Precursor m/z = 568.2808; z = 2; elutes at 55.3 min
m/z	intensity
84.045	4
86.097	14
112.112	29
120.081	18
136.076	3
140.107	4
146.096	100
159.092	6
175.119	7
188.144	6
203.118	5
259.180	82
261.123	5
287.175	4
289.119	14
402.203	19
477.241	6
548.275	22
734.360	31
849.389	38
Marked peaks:
y1 +R 175.119
y4 +NTS 477.241
y5 +A 548.275
y6 +W 734.360
y7 +D 849.389
b1 +(+26)-L 140.107
b2 +F 287.175
b3 +D 402.203
a1 112.112
a2 259.180
immonium L/I 86.097
immonium F 120.081
immonium W 159.092
Peptide call: (+26)-LFDWANTSR
Confidence: 85%
Close rivals: anything else (15%)
Modified residues: an acetaldehyde adduct on the N-terminus
Calculated mass: 1134.5458 Da
Error: +1.1 ppm
Share of listed intensity explained: 67%
Bonds covered: 6 of 8

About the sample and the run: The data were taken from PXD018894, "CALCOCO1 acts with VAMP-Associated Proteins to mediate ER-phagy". Biological source: Homo sapiens. The sample: strain: Flp-In T-REx HEK293; material: cell lysate; genotype: stable expression of EGFP-CALCOCO1; treatment: bait: EGFP-CALCOCO1; extract: GFP immunoprecipitate. Peptides were generated by digestion with trypsin. Tandem mass spectra were obtained on Q Exactive by means of HCD fragmentation.